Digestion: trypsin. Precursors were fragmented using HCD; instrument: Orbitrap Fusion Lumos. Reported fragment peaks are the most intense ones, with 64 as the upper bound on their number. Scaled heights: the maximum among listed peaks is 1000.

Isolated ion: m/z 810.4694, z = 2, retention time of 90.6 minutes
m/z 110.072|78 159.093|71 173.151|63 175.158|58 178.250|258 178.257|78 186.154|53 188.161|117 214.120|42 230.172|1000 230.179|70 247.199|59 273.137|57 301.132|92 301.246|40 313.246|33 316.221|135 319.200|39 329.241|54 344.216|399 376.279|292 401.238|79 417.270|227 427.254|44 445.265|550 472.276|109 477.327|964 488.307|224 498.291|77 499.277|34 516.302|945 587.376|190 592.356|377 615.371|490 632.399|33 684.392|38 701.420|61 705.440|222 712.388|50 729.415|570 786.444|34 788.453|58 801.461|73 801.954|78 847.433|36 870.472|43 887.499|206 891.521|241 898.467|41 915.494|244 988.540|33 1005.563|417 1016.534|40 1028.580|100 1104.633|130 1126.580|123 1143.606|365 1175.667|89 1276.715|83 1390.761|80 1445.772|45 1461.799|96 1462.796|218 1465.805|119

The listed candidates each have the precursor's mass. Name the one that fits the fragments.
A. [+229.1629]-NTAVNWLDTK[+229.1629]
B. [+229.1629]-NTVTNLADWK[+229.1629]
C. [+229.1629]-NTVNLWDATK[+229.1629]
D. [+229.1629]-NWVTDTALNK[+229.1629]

A. Per candidate, the matched b and y ions number 17 for A, 5 for B, 7 for C and 3 for D.

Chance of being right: 99%
Explained peaks: 376.279 (y1), 477.327 (y2), 592.356 (y3), 705.440 (y4), 891.521 (y5), 1005.563 (y6), 1104.633 (y7), 1175.667 (y8), 1276.715 (y9), 344.216 (b1), 445.265 (b2), 516.302 (b3), 615.371 (b4), 729.415 (b5), 915.494 (b6), 1028.580 (b7), 1143.606 (b8), 988.540 (y6-NH3), 427.254 (b2-H2O), 498.291 (b3-H2O), 499.277 (b3-NH3), 712.388 (b5-NH3), 898.467 (b6-NH3), 1126.580 (b8-NH3), 316.221 (a1), 417.270 (a2), 488.307 (a3), 587.376 (a4), 701.420 (a5), 887.499 (a6), 801.461 (precursor-H2O^2), 801.954 (precursor-NH3^2), 214.120 (int. VN), 273.137 (int. NW-CO), 301.132 (int. NW), 159.093 (immonium W), 230.172 (intact tag)